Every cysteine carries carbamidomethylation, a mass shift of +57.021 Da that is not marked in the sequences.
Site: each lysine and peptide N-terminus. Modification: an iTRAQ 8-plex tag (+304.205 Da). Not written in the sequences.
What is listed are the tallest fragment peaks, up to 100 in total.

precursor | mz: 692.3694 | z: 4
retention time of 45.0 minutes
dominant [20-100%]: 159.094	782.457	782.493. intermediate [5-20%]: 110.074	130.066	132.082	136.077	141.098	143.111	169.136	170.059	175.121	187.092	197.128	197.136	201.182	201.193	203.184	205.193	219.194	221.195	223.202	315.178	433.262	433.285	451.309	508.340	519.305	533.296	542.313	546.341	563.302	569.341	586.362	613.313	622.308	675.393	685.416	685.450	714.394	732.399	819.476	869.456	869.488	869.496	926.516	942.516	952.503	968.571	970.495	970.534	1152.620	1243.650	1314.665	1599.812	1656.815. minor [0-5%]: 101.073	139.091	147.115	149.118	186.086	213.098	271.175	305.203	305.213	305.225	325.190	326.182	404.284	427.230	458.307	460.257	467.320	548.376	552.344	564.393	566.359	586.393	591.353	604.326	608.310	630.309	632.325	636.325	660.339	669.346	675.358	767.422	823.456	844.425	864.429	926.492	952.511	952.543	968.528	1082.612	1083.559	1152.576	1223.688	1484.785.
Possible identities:
* QIEGHTICALGDGAAWPVQGLIR [confident]
PTMs: only the fixed ones
Calculated monoisotopic mass: 2765.4590 Da
Explained intensity: 46%
Cleavages seen: 16 of 22
Source protein: NADH dehydrogenase [ubiquinone] flavoprotein 1, mitochondrial (NDUFV1, A0ABI7YUI9)
Taxon: Felis catus
Observed mass: 2765.448 Da
Order not fixed by the main ion series: Q1-E3, G4-H5, P17-V18, G20-I22
Explained peaks: 175.12: y1, 458.31: y4, 586.36: y5, 782.49: y7, 968.57: y8, 675.39: b3, 869.49: b5, 970.53: b6, 542.31: b7^2, 1243.65: b8, 1314.67: b9, 714.39: b10^2, 1484.79: b11, 1599.81: b12, 1656.82: b13, 864.43: b14^2, 271.18: y2-NH3, 569.34: y5-NH3, 952.51: b6-H2O, 533.30: b7-H2O^2, 613.31: b8-H2O^2, 186.09: internal QG, 197.13: internal PV, 325.19: internal PVQ, 110.07: immonium H, 159.09: immonium W, 305.21: cleaved tag

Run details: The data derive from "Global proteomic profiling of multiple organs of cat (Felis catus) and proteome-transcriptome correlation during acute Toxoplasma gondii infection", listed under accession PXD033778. Sample: Felis catus. Experimental condition: time: 7 days post-infection. Enzyme: trypsin. Acquisition instrument: TripleTOF 5600.